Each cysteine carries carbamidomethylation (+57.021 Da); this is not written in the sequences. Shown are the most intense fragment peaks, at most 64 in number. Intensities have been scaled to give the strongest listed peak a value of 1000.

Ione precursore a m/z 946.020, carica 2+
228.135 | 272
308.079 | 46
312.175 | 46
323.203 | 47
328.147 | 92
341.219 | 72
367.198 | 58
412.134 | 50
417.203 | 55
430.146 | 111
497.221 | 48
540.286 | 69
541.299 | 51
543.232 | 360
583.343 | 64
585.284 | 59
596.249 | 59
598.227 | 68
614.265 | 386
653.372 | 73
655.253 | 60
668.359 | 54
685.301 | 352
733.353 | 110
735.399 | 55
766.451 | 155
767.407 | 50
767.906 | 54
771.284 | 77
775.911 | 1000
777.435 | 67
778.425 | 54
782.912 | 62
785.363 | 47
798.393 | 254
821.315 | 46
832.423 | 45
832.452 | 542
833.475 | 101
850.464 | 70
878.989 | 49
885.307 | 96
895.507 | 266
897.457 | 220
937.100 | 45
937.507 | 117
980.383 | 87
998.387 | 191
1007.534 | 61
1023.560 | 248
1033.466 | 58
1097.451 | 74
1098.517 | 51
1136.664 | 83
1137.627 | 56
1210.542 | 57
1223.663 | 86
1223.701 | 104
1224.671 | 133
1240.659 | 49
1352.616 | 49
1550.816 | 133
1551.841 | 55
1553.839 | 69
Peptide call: VQLP(ox)AETLQELLDLHR
P(correct): 70%
Assignments:
228.135 | 272 [b2]
308.079 | 46 [unassigned]
312.175 | 46 [y2]
323.203 | 47 [b3-H2O]
328.147 | 92 [unassigned]
341.219 | 72 [b3]
367.198 | 58 [unassigned]
412.134 | 50 [unassigned]
417.203 | 55 [unassigned]
430.146 | 111 [unassigned]
497.221 | 48 [unassigned]
540.286 | 69 [y4]
541.299 | 51 [unassigned]
543.232 | 360 [unassigned]
583.343 | 64 [unassigned]
585.284 | 59 [unassigned]
596.249 | 59 [unassigned]
598.227 | 68 [unassigned]
614.265 | 386 [unassigned]
653.372 | 73 [y5]
655.253 | 60 [unassigned]
668.359 | 54 [unassigned]
685.301 | 352 [unassigned]
733.353 | 110 [unassigned]
735.399 | 55 [unassigned]
766.451 | 155 [y6]
767.407 | 50 [y13-NH3++]
767.906 | 54 [y13-NH3++ iso1]
771.284 | 77 [unassigned]
775.911 | 1000 [y13++]
777.435 | 67 [unassigned]
778.425 | 54 [unassigned]
782.912 | 62 [unassigned]
785.363 | 47 [unassigned]
798.393 | 254 [unassigned]
821.315 | 46 [unassigned]
832.423 | 45 [unassigned]
832.452 | 542 [y14++]
833.475 | 101 [unassigned]
850.464 | 70 [b8-H2O]
878.989 | 49 [unassigned]
885.307 | 96 [unassigned]
895.507 | 266 [y7]
897.457 | 220 [unassigned]
937.100 | 45 [unassigned]
937.507 | 117 [parent-NH3++]
980.383 | 87 [unassigned]
998.387 | 191 [unassigned]
1007.534 | 61 [unassigned]
1023.560 | 248 [y8]
1033.466 | 58 [unassigned]
1097.451 | 74 [unassigned]
1098.517 | 51 [unassigned]
1136.664 | 83 [y9]
1137.627 | 56 [unassigned]
1210.542 | 57 [unassigned]
1223.663 | 86 [unassigned]
1223.701 | 104 [unassigned]
1224.671 | 133 [unassigned]
1240.659 | 49 [unassigned]
1352.616 | 49 [unassigned]
1550.816 | 133 [y13]
1551.841 | 55 [unassigned]
1553.839 | 69 [unassigned]

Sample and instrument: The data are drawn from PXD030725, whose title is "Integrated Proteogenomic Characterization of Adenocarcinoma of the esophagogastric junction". The sample was taken from Homo sapiens. enzyme=trypsin. The data come from autoflex.